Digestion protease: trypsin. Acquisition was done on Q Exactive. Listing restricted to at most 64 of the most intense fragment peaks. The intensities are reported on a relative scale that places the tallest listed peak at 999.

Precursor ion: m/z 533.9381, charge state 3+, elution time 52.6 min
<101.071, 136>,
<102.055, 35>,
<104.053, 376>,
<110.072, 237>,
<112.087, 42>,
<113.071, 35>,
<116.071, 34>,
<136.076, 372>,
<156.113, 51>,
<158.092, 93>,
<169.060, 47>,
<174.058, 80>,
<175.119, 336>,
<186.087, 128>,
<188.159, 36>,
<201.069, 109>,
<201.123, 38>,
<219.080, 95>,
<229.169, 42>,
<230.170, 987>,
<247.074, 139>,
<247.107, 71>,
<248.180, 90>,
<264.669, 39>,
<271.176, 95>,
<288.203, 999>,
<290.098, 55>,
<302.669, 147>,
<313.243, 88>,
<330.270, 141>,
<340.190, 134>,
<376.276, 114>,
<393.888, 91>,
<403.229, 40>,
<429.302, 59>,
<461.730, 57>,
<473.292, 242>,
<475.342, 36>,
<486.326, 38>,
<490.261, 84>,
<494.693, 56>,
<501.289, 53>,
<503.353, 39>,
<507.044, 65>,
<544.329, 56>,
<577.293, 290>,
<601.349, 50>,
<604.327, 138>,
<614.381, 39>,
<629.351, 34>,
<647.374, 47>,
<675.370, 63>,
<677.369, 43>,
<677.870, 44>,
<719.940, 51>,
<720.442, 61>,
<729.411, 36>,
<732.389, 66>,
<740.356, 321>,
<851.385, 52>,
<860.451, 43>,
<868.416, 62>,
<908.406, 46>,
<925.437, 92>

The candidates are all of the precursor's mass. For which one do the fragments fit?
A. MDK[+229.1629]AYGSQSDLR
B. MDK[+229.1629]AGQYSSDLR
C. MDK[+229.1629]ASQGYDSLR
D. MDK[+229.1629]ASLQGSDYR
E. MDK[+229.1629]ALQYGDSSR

Choice B (MDK[+229.1629]AGQYSSDLR).

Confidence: 0.99
Fragment assignments: Q immonium (101.071), M immonium (104.053), R-NH3 immonium (112.087), Y immonium (136.076), y1-NH3 (158.092), y1 (175.119), int GQ (186.087), a2 (219.080), whole tag (230.170), b2 (247.074), y2-NH3 (271.176), y2 (288.203), int SSD (290.098), b3^2 (302.669), y3 (403.229), int K[+229.1629]A (429.302), int DK[+229.1629] (473.292), int K[+229.1629]AG (486.326), y4 (490.261), int DK[+229.1629]A (544.329), y5 (577.293), int DK[+229.1629]AG (601.349), b3 (604.327), int K[+229.1629]AGQ (614.381), a4 (647.374), b4 (675.370), y10^2 (677.369), y10^2 iso1 (677.870), b5 (732.389), y6 (740.356), y7-NH3 (851.385), b6 (860.451), y7 (868.416), y8-NH3 (908.406), y8 (925.437)